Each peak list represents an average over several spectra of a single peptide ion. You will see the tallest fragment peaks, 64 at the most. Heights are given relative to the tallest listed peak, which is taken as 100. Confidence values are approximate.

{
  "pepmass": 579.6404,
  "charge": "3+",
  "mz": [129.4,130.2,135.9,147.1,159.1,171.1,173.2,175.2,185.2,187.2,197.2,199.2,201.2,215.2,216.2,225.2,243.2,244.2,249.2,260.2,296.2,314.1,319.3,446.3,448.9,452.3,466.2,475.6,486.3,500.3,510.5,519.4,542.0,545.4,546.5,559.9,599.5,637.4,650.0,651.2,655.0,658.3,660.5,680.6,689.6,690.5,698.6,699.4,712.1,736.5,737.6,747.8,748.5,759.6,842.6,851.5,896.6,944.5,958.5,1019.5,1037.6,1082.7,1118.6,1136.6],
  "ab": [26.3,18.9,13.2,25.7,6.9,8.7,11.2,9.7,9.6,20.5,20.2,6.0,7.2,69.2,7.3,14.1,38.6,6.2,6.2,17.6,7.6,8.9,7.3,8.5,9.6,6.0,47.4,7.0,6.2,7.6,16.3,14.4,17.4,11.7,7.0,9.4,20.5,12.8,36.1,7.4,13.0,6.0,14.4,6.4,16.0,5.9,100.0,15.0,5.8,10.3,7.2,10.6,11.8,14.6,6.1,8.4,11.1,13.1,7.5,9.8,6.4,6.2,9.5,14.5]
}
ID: ELVPTDGEHVDVSVIK 99%
Modifications: none
Elemental formula: C76H125N19O27
Calculated mass: 1735.8992 Da
Order taken from the database: E1-L2, G7-E8, S13-V14
Fragment assignments:
ion	m/z
y1	147.1
y2	260.2
y4	446.3
y5	545.4
y6	660.5
y7	759.6
y8	896.6
y8(2+)	448.9
y10	1082.7
y10(2+)	542.0
y11(2+)	599.5
y12(2+)	650.0
y13(2+)	698.6
y13(3+)	466.2
y14(2+)	747.8
b2	243.2
b2-H2O	225.2
a2	215.2
b6-H2O or b12-H2O(2+)	637.4
y13-H2O(2+) or b13(2+)	689.6

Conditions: The sample material stems from Zea mays. Peptide fragmentation: HCD. Fragments were measured at unit resolution, so match them within 0.5 m/z.